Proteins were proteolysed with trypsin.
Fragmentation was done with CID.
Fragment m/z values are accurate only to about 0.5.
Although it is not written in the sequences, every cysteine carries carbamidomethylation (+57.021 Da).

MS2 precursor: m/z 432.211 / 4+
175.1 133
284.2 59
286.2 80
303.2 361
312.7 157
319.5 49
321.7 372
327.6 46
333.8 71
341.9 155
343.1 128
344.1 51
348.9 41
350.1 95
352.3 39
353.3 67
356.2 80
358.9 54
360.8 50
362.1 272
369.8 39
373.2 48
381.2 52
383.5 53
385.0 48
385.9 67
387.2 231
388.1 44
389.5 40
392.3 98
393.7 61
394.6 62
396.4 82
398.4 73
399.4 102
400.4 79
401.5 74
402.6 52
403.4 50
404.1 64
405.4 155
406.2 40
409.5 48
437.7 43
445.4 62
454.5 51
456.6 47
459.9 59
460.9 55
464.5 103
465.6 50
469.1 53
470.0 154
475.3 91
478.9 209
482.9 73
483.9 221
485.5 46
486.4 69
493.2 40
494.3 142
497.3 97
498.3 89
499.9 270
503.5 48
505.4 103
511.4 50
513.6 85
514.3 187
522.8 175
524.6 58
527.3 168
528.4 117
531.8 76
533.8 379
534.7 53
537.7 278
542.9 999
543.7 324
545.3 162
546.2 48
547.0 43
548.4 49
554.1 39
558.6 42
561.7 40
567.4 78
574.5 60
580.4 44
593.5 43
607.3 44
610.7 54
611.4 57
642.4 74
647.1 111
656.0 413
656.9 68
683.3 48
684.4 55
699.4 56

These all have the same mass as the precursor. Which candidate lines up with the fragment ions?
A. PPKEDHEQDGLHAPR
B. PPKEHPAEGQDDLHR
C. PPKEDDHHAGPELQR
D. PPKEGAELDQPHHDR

C; PPKEDDHHAGPELQR. Matched b and y fragment ions: 13 for A, 8 for B, 28 for C and 6 for D.

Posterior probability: 0.99
What each peak is:
542.9 → b10++
656.0 → b12++
533.8 → b10-H2O++
321.7 → y5++
303.2 → y2+
478.9 → b8++
522.8 → y9++
527.3 → y4-H2O+
545.3 → y4+
341.9 → b6++
175.1 → y1+
642.4 → y5+
699.4 → y6+
546.2 → y4+ iso1